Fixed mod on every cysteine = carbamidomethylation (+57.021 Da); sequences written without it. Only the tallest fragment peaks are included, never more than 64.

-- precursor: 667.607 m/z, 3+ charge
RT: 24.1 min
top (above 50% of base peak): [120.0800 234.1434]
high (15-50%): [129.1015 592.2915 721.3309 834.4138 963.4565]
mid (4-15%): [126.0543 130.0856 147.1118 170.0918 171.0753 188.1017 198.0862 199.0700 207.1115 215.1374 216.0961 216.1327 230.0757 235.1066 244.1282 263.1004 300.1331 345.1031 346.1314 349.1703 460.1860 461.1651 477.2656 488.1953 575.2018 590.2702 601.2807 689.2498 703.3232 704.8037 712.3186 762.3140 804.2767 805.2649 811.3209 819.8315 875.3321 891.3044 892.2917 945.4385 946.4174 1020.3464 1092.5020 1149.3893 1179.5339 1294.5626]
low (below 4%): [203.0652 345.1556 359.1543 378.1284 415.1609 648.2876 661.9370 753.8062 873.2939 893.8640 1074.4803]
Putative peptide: QSFDDNDSEELEDKDSK
Estimated confidence: 99%
Elemental formula: C80H121N21O39 | Monoisotopic mass: 1999.8131 Da | Intensity explained: 89% | Bonds covered: 15 of 16 | Protein's organism: Homo sapiens | Precursor neutral mass: 1999.799 Da | Residues the ladder does not order: Q1-S2
Annotation: imm(F) 120.0800 | y1-H2O 129.1015 | y1-NH3 130.0856 | y1 147.1118 | a2 188.1017 | b2-H2O 198.0862 | b2-NH3 199.0700 | internal DS 203.0652 | internal SF-CO 207.1115 | b2 216.0961 | y2-H2O 216.1327 | internal DN 230.0757 | y2 234.1434 | internal SF 235.1066 | internal DK 244.1282 | internal FD 263.1004 | internal DDN 345.1031 | b3-H2O 345.1556 | y3 349.1703 | internal DKD 359.1543 | internal FDD 378.1284 | b4-H2O 460.1860 | b4-NH3 461.1651 | y4 477.2656 | internal EDKD 488.1953 | b5-H2O 575.2018 | y10++ 590.2702 | y5 592.2915 | precursor-NH3+++ 661.9370 | b6-H2O 689.2498 | y6-H2O 703.3232 | y12++ 704.8037 | y6 721.3309 | y13-NH3++ 753.8062 | y13++ 762.3140 | b7-H2O 804.2767 | b7-NH3 805.2649 | y14-NH3++ 811.3209 | y14++ 819.8315 | y7 834.4138 | b15-H2O++ 875.3321 | b8-H2O 891.3044 | b8-NH3 892.2917 | y8-H2O 945.4385 | y8 963.4565 | b9-H2O 1020.3464 | y9-H2O 1074.4803 | y9 1092.5020 | b10-H2O 1149.3893 | y10 1179.5339 | y11 1294.5626

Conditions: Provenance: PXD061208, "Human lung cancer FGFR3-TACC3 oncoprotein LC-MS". The sample comes from Homo sapiens. RIPA lysis, anti-FLAG M2 bead immunoprecipitation, FASP trypsin digestion; nanoLC (C18, 60 min gradient) on Orbitrap Exploris 480 with FAIMS (-40/-60 V), DDA HCD, label-free. Sample details: strain: A549; material: cell lysate immunoprecipitate; extract: anti-FLAG immunoprecipitation. Enzyme used for proteolysis: trypsin. Setup: Orbitrap Exploris 480, HCD.